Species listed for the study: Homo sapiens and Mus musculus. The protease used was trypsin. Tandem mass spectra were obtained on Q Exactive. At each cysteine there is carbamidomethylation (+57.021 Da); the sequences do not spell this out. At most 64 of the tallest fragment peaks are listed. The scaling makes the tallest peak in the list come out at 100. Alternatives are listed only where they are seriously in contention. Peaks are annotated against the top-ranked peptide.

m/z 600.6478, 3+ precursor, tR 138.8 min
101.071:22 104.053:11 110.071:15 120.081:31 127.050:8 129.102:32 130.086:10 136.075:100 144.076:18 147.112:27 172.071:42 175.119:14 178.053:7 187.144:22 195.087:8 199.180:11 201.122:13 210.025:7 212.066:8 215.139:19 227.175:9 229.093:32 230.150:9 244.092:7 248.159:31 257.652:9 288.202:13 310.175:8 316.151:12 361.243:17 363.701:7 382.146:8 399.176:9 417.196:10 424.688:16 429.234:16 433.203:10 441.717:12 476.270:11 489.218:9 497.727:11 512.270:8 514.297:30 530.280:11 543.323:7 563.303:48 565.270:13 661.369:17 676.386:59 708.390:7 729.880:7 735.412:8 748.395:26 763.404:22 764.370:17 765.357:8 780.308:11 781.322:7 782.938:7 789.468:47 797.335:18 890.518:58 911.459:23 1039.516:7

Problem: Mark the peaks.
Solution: y1 = 147.112 | y2 = 248.159 | y3 = 361.243 | y4 = 476.270 | y5 = 563.303 | y6 = 676.386 | y7 = 789.468 | y8 = 890.518 | y13(2+) = 729.880 | b2 = 172.071 | b3 = 229.093 | b8 = 797.335 | y1-18 = 129.102 | y1-17 = 130.086 | y2-18 = 230.150 | b3-17 = 212.066 | b8-17 = 780.308 | b10-17(2+) = 497.727 | a2 = 144.076 | int IT-28 = 187.144 | int GH = 195.087 | int LL-28 = 199.180 | int LS = 201.122 | int IT = 215.139 | int LL = 227.175 | int LSD = 316.151 | int SDIT = 417.196 | int LLSD = 429.234 | imm. M = 104.053 | imm. H = 110.071

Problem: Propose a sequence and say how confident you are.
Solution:
#1 NGGLGHM(+15.99)NITLLSDITK, probability 99%
Another precursor seems to contribute: RTLATGYQYSFPELR, charge 3, m/z 601.31; its peaks: y1 = 175.119 | y2 = 288.202 | y4 = 514.297 | b5 = 543.323 | y5 = 661.369 | y6 = 748.395 | b7 = 763.404 | y7 = 911.459 | y8 = 1039.516